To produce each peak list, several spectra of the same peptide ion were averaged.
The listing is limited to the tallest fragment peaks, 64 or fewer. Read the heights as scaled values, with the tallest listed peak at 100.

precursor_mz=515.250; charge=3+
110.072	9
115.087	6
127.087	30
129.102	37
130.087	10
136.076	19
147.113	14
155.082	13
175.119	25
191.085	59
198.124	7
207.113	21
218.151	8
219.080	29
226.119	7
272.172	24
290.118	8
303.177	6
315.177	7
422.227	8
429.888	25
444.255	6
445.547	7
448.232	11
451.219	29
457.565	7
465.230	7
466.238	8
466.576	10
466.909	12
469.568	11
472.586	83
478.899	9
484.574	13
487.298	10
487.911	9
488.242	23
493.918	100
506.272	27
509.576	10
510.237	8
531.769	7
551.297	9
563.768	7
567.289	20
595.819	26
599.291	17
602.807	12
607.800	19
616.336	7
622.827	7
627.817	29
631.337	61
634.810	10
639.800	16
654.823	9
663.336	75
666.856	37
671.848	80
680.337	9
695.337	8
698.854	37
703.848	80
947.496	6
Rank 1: M[Oxidation]AASRPYAETM[Oxidation]RK
Estimated confidence: very high, 99%
Lower-ranked matches: none
Mods: oxidation on M1 and oxidation on M11 | Chemical formula: C63H106N20O21S2 | Calculated mass: 1542.7283 Da | Matched intensity: 48% | Cleavages seen: 6 of 12 | From protein: ATP synthase gamma chain (atpG, P0ABA6) | Residues: 39-51 | Protein's organism: Escherichia coli | Order not shown by the fragments: S4-A8, T10-R12
Peak assignments:
y1-H2O 129.102
y1-NH3 130.087
immonium Y 136.076
y1 147.113
b2-CH4SO 155.082
a2 191.085
b2 219.080
b3-CH4SO 226.119
b3 290.118
internal ASR 315.177
y12³⁺ 466.238
y12³⁺+i 466.576
y12³⁺+2i 466.909
y4-CH4SO 487.298
parent-CH4SO³⁺ 493.918
parent-NH3³⁺ 509.576
y4 551.297
y10-CH4SO²⁺ 595.819
y5-CH4SO 616.336
y10²⁺ 627.817
y11-CH4SO²⁺ 631.337
y11-NH3²⁺ 654.823
y11²⁺ 663.336
y12-CH4SO²⁺ 666.856
y5 680.337
y12²⁺ 698.854
y8-CH4SO 947.496

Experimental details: organism=Escherichia coli. Note that fragmentation was by HCD.